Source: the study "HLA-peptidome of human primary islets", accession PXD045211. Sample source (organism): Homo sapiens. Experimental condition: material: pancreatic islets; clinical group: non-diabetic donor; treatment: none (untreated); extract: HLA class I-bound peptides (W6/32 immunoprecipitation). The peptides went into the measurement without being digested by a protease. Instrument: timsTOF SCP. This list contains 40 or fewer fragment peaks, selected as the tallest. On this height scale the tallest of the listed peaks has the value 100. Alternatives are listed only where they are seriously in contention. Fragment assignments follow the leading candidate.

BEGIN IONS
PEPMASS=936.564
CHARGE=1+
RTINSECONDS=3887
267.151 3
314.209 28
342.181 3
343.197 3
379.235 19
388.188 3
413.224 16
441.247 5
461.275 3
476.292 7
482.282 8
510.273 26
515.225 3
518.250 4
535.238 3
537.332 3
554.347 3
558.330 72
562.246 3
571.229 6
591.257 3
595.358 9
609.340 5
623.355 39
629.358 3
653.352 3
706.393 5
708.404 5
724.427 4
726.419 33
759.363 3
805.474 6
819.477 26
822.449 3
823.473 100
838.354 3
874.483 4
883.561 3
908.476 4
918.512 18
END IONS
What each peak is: y3 +PVV at 314.209, y4 +F at 461.275, y5 +P at 558.330, y7 +PA at 726.419, y8 +P at 823.473, b4 at 379.235, b5 +P at 476.292, b6 +F at 623.355, b8 +PV at 819.477, a6 at 595.358, int. PFP at 342.181, int. PAPF at 413.224, int. PFPV at 441.247, int. PPAPF at 510.273, int. PAPFPV at 609.340
Candidate sequences: {"LPPAPFPVV": "almost certain"}
Calculated mass: 935.5480 Da | Share of listed intensity explained: 78% | Protein match: Vacuolar protein sorting-associated protein 37C (VPS37C, A5D8V6) | Position in protein: 223-231 | Observed mass: 935.557 Da